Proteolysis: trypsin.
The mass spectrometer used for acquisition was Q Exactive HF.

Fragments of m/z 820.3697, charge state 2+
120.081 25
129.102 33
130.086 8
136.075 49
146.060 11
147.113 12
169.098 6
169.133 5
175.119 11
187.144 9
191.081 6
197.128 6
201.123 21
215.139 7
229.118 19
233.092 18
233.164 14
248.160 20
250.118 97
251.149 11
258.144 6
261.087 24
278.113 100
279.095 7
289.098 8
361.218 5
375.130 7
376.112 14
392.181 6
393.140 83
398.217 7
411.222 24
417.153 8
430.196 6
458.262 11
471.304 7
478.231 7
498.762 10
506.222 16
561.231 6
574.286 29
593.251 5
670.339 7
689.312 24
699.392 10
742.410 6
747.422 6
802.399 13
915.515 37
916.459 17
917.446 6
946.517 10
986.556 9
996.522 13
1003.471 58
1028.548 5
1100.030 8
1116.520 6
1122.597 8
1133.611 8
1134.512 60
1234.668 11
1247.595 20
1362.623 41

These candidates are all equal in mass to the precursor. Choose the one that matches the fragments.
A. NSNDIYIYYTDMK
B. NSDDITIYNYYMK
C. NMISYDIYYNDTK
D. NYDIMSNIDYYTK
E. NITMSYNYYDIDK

D - NYDIMSNIDYYTK. b and y ion matches: 1 for A, 1 for B, 3 for C, 13 for D and 1 for E.

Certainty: confident
Marked peaks: 129.102: y1-H2O; 130.086: y1-NH3; 136.075: Imm-Y; 147.113: y1; 248.160: y2; 250.118: a2; 261.087: b2-NH3; 278.113: b2; 279.095: int. YD; 375.130: b3-H2O; 376.112: b3-NH3; 392.181: int. YDI; 393.140: b3; 411.222: y3; 430.196: int. SNID; 478.231: a4; 506.222: b4; 574.286: y4; 689.312: y5; 802.399: y6; 1003.471: y8; 1134.512: y9; 1247.595: y10; 1362.623: y11
Likely also present: VETGVLKPGM(+15.99)VVTFAPAGLTTEVK/3 at m/z 820.78, with 229.118: b2; 747.422: y7; 915.515: y9; 986.556: y10; 1028.548: b10; 1133.611: y11; 1234.668: y12